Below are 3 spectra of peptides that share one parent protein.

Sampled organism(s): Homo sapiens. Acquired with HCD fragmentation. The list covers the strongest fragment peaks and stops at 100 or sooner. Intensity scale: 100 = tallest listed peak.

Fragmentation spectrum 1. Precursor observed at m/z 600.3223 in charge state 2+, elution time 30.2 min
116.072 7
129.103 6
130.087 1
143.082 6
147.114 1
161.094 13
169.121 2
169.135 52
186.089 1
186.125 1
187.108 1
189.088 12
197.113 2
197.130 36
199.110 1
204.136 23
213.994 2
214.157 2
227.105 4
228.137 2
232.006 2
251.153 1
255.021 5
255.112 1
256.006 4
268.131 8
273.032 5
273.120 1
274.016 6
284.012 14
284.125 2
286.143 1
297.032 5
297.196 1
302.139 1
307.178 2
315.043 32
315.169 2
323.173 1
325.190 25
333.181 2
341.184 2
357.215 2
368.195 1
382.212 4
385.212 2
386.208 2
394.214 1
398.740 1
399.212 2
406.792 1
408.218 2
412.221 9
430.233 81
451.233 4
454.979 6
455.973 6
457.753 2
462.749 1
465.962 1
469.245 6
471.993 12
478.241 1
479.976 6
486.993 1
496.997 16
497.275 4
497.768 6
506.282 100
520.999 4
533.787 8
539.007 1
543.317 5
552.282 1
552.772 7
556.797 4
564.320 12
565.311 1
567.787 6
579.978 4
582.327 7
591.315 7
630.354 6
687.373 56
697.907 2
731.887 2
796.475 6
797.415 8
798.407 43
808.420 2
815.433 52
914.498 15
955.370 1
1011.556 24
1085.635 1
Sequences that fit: {"STPVQGSIPEGK": "99%"}
Annotated peaks: {"y10++": 506.282, "y4": 430.233, "y7": 687.373, "int PV-CO": 169.135, "y8": 815.433, "y8-NH3": 798.407, "int PV": 197.130, "int PVQ": 325.190, "y10": 1011.556, "y2": 204.136, "y9": 914.498, "a2": 161.094, "b2": 189.088, "y4-H2O": 412.221, "y8-H2O": 797.415, "b3-H2O": 268.131, "int PVQGSI": 582.327, "p-H2O++": 591.315, "int PVQGS": 469.245, "y1-H2O": 129.103, "y10-NH3++": 497.768, "y6": 630.354, "y5": 543.317, "y10-H2O++": 497.275, "int PVQG": 382.212, "int PE": 227.105, "b4": 385.212, "int PEG": 284.125, "a4": 357.215, "y8-H2O++": 399.212, "y3": 333.181, "y3-H2O": 315.169, "y9++": 457.753, "y8++": 408.218, "int VQ": 228.137, "int QGSI": 386.208, "int TP": 199.110, "y1": 147.114, "int QGS-H2O": 255.112, "int QGS": 273.120, "b6-H2O": 552.282, "b3": 286.143, "y2-H2O": 186.125, "y1-NH3": 130.087, "int QG": 186.089, "y2-NH3": 187.108}

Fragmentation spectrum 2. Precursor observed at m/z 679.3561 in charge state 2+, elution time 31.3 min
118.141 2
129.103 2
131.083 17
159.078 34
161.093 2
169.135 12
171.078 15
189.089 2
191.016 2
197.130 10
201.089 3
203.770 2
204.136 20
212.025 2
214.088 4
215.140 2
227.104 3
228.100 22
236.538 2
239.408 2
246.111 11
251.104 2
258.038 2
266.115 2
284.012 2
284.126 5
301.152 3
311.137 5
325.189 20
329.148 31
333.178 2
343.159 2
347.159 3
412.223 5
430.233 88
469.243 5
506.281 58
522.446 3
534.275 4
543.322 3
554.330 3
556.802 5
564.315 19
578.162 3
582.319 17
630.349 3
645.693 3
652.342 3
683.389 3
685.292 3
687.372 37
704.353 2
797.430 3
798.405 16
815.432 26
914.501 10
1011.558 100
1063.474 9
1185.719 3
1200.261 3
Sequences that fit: {"SASTPVQGSIPEGK": "99%"}
Annotated peaks: {"y10": 1011.558, "y4": 430.233, "y10++": 506.281, "y7": 687.372, "b2": 159.078, "b4-H2O": 329.148, "y8": 815.432, "b3-H2O": 228.100, "y2": 204.136, "int PVQ": 325.189, "a2": 131.083, "y8-NH3": 798.405, "int ST-H2O": 171.078, "int PV-CO": 169.135, "b3": 246.111, "int PV": 197.130, "y9": 914.501, "int PVQGS": 469.243, "y11++": 556.802, "int PEG": 284.126, "y4-H2O": 412.223, "y5": 543.322, "y6": 630.349, "int PE": 227.104, "b4": 347.159, "y3": 333.178, "int ST": 189.089, "int PEG-H2O": 266.115, "y1-H2O": 129.103, "int ST-CO": 161.093}

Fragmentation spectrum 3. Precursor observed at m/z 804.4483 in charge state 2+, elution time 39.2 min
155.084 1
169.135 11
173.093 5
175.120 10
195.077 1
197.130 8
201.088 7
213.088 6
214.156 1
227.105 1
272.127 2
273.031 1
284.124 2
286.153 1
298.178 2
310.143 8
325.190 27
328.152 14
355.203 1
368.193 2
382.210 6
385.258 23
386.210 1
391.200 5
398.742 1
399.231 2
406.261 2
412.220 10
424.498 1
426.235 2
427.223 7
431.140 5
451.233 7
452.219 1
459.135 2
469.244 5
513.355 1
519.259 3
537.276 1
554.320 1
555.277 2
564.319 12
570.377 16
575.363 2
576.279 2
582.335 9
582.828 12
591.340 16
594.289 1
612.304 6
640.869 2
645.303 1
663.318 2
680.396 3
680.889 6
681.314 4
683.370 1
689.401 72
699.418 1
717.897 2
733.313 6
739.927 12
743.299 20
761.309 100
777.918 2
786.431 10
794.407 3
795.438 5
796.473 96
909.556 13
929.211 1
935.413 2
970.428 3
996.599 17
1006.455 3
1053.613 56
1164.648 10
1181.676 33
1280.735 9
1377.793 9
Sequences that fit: {"(+42.01)-STPVQGSIPEGKPLR": "99%"}
Annotated peaks: {"y7": 796.473, "y13++": 689.401, "y10": 1053.613, "y11": 1181.676, "int PVQ": 325.190, "y3": 385.258, "y9": 996.599, "y11++": 591.340, "y5": 570.377, "b3": 328.152, "y8": 909.556, "y11-NH3++": 582.828, "y14++": 739.927, "int PV-CO": 169.135, "y11-NH3": 1164.648, "y1": 175.120, "int PEGK": 412.220, "y13": 1377.793, "y11-H2O++": 582.335, "y12": 1280.735, "b3-H2O": 310.143, "int PV": 197.130, "b4": 427.223, "b6": 612.304, "b2-H2O": 213.088, "y13-NH3++": 680.889, "int PVQG": 382.210, "p-H2O++": 795.438, "int PVQGS": 469.244, "y13-H2O++": 680.396, "b8-H2O": 794.407, "int TPV": 298.178, "int PEG": 284.124, "int TPVQ": 426.235, "y12++": 640.869, "b5": 555.277, "y6": 699.418, "b6-H2O": 594.289, "y7++": 398.742, "b5-H2O": 537.276, "y4": 513.355, "int GSIP": 355.203, "int PE": 227.105}

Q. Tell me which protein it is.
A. Arf-GAP domain and FG repeat-containing protein 2 (AGFG2, O95081).

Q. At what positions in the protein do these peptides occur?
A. SASTPVQGSIPEGK (160-173), STPVQGSIPEGK (162-173), STPVQGSIPEGKPLR (162-176).

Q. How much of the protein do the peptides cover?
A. The sequence coverage is 17 of 481 residues, equal to 4%.